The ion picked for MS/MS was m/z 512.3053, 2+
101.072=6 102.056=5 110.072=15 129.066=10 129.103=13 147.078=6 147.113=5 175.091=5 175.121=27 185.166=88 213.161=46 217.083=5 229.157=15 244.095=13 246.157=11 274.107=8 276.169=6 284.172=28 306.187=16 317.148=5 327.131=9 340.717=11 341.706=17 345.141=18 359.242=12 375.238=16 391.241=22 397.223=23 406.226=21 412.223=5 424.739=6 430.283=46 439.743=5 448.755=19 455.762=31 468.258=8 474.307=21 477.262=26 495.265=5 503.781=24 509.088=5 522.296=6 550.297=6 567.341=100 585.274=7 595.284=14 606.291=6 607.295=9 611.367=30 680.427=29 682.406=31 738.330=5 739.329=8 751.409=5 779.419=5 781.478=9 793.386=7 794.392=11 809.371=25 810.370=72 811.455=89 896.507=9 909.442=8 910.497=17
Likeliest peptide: LVEAHVTVR
Chance of being right: 99%
Mods: none
Molecular formula: C45H78N14O13
Share of listed intensity explained: 40%
Bond coverage: 7 of 8
Protein match: mannose-1-phosphate guanylyltransferase (C3Y92_08215, A0A4P6HK04)
Location: 356-364
Neutral mass: 1022.596 Da
Peak labels: 102.056 is imm. E | 110.072 is imm. H | 175.121 is y1+ | 185.166 is a2+ | 213.161 is b2+ | 306.187 is y5++ | 341.706 is y6++ | 375.238 is y3+ | 397.223 is y7-H2O++ | 406.226 is y7++ | 455.762 is y8++ | 474.307 is y4+ | 611.367 is y5+ | 682.406 is y6+ | 811.455 is y7+
Apparently also in the isolation window: AGDTLHAIAR, 2+, precursor 512.78. Ions: 129.066 is b2+ | 244.095 is b3+ | 246.157 is y2+ | 345.141 is b4+ | 359.242 is y3+ | 430.283 is y4+ | 567.341 is y5+ | 595.284 is b6+ | 680.427 is y6+ | 781.478 is y7+ | 896.507 is y8+

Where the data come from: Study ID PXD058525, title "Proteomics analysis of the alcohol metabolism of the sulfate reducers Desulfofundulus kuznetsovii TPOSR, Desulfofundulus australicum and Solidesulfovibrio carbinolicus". Sample details: material: cells; genotype: wild type; treatment: electron donor: ethanol; dose: 20 mM; medium: sulfate basal medium with cobalt and vitamin B12; time: mid-exponential phase. The digestion used trypsin. Tandem mass spectra were obtained on Orbitrap Exploris 480 by means of HCD fragmentation.